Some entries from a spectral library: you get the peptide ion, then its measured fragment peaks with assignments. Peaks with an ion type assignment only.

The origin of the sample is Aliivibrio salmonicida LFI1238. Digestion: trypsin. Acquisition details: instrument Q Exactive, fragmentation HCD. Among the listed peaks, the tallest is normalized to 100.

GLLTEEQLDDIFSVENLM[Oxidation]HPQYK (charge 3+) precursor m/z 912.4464
284.196 29 b3
310.175 22 y2
344.145 31 LDD internal
357.177 16 QLD internal
360.140 13 TEE internal
367.233 18 b4-H2O
385.243 12 b4
472.205 10 QLDD internal
496.277 10 b5-H2O
535.287 100 y4
672.346 22 y5
819.376 14 y6
982.511 13 y8-CH4SO
1046.507 19 y8
1111.550 18 y9-CH4SO
1274.617 14 y10
1297.654 21 y11-CH4SO
1361.651 33 y11
1444.720 22 y12-CH4SO
1508.720 33 y12
Confidence in the match: firm

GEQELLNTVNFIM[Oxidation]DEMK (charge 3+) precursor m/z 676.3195
147.113 77 y1
159.076 68 a2
187.071 85 b2
278.153 35 y2
315.130 41 b3
371.192 39 QEL internal
375.202 24 NFI internal
389.184 24 y3-H2O
392.112 23 M[Oxidation]DE internal
444.171 26 b4
522.222 31 y4
557.256 31 b5
605.260 43 y5-CH4SO
669.257 64 y5
670.341 24 b6
718.344 38 y6-CH4SO
782.341 59 y6
865.412 25 y7-CH4SO
929.413 31 y7
979.455 94 y8-CH4SO
1043.453 100 y8
Confidence in the match: firm

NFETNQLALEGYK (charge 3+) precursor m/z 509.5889
120.081 100 imm F
129.102 54 y1-H2O
130.086 27 y1-NH3
136.076 36 imm Y
147.113 43 y1
157.133 24 LA-CO internal
185.128 16 LA internal
203.102 18 ET-CO internal
213.087 8 ET-H2O internal
215.139 15 LE-CO internal
216.098 9 TN internal
231.097 32 ET internal
234.123 45 a2
243.134 12 LE internal
245.092 14 b2-NH3
262.118 38 b2
277.118 8 FE internal
300.155 11 LEG internal
310.176 16 y2
344.156 9 TNQ internal
367.197 51 y3
391.161 20 b3
474.198 9 b4-H2O
478.228 12 y4-H2O
492.209 10 b4
496.240 31 y4
609.324 39 y5
680.360 83 y6
734.309 13 b6
793.444 15 y7
Confidence in the match: firm

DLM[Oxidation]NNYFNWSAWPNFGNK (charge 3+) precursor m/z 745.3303
159.077 4 SA internal
159.092 100 imm W
201.123 27 a2
212.103 19 PN internal
229.093 5 NN internal
229.118 10 b2
233.128 6 y4++
261.156 8 y2
262.085 5 M[Oxidation]N internal
262.118 6 FN internal
318.177 14 y3
338.674 7 y6++
359.172 7 PNF internal
376.128 6 M[Oxidation]NN internal
376.154 7 b3
431.715 5 y7++
465.245 21 y4
579.289 9 y5
587.214 6 b5-NH3
604.240 5 b5
659.315 8 y6-NH3
676.341 81 y6
750.275 9 b6-NH3
767.299 12 b6
845.395 5 y7-NH3
862.419 21 y7
933.453 14 y8
1020.488 15 y9
Confidence in the match: firm

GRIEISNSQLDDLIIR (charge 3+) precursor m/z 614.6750
175.119 41 y1
184.072 8 SN-H2O internal
197.103 9 b2-NH3
198.087 5 SQ-H2O internal
201.123 9 IS internal
202.082 17 SN internal
214.129 7 b2
216.098 16 SQ internal
229.118 8 LD internal
271.103 8 SNS-H2O internal
271.176 18 y2-NH3
288.203 23 y2
289.114 8 SNS internal
344.145 18 LDD internal
401.287 26 y3
420.222 12 b8-H2O++
428.262 6 a4
429.228 18 b8++
456.256 48 b4
457.229 9 LDDL internal
484.283 7 y8-H2O++
514.371 53 y4
541.344 8 a5
569.340 48 b5
628.379 5 a6
629.398 50 y5
638.362 18 b6-H2O
656.372 26 b6
742.419 7 a7
744.424 100 y6
770.414 41 b7
829.454 8 a8
839.435 10 b8-H2O
857.445 8 b8
857.510 72 y7
1072.599 6 y9
Confidence in the match: firm